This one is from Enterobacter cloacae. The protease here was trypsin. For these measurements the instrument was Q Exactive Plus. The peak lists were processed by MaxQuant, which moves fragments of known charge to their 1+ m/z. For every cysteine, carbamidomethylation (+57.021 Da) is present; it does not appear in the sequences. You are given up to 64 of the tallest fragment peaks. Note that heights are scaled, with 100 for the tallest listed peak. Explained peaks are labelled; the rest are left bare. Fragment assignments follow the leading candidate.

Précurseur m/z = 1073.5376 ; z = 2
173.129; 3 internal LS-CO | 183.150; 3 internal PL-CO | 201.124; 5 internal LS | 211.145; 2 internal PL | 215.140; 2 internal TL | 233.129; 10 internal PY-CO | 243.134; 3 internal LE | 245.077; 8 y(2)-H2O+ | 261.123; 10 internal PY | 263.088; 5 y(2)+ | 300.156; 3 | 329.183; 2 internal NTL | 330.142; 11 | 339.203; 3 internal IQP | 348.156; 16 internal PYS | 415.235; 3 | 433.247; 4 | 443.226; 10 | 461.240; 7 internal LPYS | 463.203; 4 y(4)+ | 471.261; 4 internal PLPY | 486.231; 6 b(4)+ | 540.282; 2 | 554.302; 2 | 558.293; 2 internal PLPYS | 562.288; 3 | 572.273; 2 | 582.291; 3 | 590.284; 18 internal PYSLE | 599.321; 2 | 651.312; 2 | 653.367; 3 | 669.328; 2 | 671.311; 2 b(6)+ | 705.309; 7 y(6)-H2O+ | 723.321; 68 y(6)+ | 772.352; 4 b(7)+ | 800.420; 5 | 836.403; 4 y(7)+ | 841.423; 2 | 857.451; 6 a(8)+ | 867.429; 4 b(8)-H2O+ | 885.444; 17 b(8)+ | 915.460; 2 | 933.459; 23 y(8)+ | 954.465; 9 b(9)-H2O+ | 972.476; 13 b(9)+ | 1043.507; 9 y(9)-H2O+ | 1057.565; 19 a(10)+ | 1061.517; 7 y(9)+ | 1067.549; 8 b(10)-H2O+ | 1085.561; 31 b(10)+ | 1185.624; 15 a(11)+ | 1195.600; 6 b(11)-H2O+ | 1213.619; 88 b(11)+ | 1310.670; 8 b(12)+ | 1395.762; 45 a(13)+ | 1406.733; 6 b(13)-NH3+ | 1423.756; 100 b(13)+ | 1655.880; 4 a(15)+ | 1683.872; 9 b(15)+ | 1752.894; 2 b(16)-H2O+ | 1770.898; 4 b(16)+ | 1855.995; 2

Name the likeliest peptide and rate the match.
  VRDDANTLSIQPLPYSLED, 0.99

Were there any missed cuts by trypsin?
1 altogether: after R2.

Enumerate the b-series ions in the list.
b4, b6, b7, b8, b9, b10, b11, b12, b13, b15 and b16.

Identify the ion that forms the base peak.
m/z: 1423.756 | Ion: b(13)+ | Description: the first 13 residues (VRDDANTLSIQPL), charge 1+

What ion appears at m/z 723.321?
The signal at m/z 723.321 corresponds to y(6)+, namely the last 6 residues (PYSLED), charge 1+.